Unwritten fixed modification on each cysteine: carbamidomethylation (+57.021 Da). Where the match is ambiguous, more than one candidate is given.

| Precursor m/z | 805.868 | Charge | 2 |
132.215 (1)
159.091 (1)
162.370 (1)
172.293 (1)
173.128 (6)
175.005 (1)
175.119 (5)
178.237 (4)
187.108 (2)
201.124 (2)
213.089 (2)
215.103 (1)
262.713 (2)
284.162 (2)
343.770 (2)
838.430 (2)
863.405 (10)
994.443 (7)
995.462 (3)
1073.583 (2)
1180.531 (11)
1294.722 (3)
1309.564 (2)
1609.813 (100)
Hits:
  SLTEWMSNIQMDR (0.99)
PTMs: none
Calculated monoisotopic mass: 1609.7229 Da
Intensity explained: 27%
Precursor neutral mass: 1609.721 Da
Order taken from the database: S1-L2, S7-D12
Fragment assignments: 159.091 imm W, 173.128 a2, 175.119 y1, 201.124 b2, 284.162 b3-H2O, 863.405 y7, 994.443 y8, 1180.531 y9, 1309.564 y10

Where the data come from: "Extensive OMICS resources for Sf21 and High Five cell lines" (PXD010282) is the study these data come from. Species in the dataset: Spodoptera frugiperda and Trichoplusia ni. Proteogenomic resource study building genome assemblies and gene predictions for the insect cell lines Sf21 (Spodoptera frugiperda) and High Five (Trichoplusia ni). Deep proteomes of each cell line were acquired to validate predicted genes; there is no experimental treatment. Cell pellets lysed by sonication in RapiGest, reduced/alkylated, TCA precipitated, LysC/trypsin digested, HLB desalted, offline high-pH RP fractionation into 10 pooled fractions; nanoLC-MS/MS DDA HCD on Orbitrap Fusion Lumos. Experimental condition: strain: High Five; material: cells; extract: tryptic peptides, high pH reversed-phase prefractionated; method: MaxQuant Andromeda peak list, HCD FTMS. Proteins were digested with trypsin. These are deconvoluted peaks, so an ion of higher charge, the precursor included, can appear at its 1+ m/z.